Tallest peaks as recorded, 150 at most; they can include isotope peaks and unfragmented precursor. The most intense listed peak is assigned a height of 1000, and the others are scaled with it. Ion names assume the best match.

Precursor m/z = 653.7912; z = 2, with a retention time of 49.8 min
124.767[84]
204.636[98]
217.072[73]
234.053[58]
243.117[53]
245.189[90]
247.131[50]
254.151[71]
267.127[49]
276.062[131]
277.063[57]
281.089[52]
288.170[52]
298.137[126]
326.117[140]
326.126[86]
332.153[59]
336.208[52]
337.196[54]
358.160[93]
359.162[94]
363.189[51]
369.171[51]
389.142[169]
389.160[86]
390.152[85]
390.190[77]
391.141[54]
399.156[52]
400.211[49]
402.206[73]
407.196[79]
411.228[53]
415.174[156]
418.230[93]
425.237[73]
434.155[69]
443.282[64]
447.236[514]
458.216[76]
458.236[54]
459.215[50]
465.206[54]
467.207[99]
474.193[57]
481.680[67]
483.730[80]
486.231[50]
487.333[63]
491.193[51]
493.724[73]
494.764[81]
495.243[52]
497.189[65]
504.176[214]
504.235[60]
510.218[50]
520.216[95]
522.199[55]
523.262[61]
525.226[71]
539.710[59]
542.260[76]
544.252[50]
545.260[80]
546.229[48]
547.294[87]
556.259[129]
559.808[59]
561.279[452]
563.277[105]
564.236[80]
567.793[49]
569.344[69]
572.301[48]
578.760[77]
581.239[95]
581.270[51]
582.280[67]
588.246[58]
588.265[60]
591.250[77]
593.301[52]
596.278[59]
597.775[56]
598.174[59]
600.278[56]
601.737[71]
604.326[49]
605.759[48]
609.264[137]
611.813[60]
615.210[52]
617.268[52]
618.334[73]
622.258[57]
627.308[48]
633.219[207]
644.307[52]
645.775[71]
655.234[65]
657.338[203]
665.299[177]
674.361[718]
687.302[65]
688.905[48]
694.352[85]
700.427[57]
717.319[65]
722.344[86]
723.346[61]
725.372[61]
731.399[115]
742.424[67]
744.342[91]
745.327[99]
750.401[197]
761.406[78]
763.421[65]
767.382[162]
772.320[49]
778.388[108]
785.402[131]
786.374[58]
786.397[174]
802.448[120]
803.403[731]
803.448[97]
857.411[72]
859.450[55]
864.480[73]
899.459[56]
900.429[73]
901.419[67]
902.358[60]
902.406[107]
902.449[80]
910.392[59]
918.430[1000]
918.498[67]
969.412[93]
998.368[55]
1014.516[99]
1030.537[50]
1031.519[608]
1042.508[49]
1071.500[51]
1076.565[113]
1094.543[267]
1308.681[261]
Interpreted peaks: b2 276.062 | b2 isotope 277.063 | int. LDE 358.160 | y6++ 402.206 | int. NHY 415.174 | y3 447.236 | b4 504.176 | y4-NH3 544.252 | y4 561.279 | y9++ 596.278 | b5-H2O 615.210 | b5 633.219 | y5-NH3 657.338 | y5 674.361 | y6-H2O 785.402 | y6-NH3 786.374 | y6 803.403 | y7-H2O 900.429 | y7 918.430 | y8 1031.519
Leading candidate: DC(+57.02)LDEINHYK
ID confidence: very strong
Monoisotopic mass: 1305.5660 Da
Error: +1.4 ppm
Cleavages seen: 7 of 9
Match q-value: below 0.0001
Observed mass: 1305.568 Da
Order not fixed by the main ion series: H8-K10

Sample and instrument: The sample was obtained from Schizosaccharomyces pombe 927. The sample: material: mitochondria; extract: anti-cMyc immunoprecipitate. Cleavage enzyme: trypsin. Mass spectrometer used: timsTOF Pro.